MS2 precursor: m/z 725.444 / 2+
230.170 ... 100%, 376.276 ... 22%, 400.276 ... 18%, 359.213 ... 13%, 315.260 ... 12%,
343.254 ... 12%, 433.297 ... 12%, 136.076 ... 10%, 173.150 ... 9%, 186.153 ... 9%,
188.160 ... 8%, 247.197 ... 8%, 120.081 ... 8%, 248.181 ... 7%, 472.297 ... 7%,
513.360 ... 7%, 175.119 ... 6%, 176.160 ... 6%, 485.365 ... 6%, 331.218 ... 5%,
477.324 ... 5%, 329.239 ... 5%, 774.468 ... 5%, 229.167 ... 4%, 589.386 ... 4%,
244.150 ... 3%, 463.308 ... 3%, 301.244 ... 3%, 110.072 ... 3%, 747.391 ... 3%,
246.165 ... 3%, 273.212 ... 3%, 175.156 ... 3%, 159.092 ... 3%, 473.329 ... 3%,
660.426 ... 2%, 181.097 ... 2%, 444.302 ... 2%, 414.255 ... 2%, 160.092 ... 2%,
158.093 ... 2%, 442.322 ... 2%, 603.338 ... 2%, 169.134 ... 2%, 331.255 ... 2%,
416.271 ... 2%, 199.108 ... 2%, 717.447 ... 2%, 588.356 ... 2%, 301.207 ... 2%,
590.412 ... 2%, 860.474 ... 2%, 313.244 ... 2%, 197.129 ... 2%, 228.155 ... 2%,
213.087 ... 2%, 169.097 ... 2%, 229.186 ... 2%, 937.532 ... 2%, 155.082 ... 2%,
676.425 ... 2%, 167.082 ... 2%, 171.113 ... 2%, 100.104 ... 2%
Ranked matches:
#1 [TMT6plex]-ELMSGLITK[TMT6plex], 99%
Elemental formula: C59[13C]8H118N12[15N]2O18S; Explained intensity: 41%; Backbone bonds with an ion: 7 of 8; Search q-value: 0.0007; Source protein: Acetyl-CoA carboxylase (EHUX00137_LOCUS42096, A0A7S3X210); Position in protein: 1391-1399; Species: Emiliania huxleyi
Peaks accounted for:
tag ion	230.170
y1	376.276
b1	359.213
b2	472.297
a1	331.218
y2	477.324
b5	747.391
a2	444.302
b3	603.338
y3	590.412
b6	860.474

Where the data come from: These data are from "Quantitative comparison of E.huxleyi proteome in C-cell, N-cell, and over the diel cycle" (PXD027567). The analysed material came from Emiliania huxleyi. Enzyme: trypsin. Instrument = Q Exactive HF; fragmentation = HCD.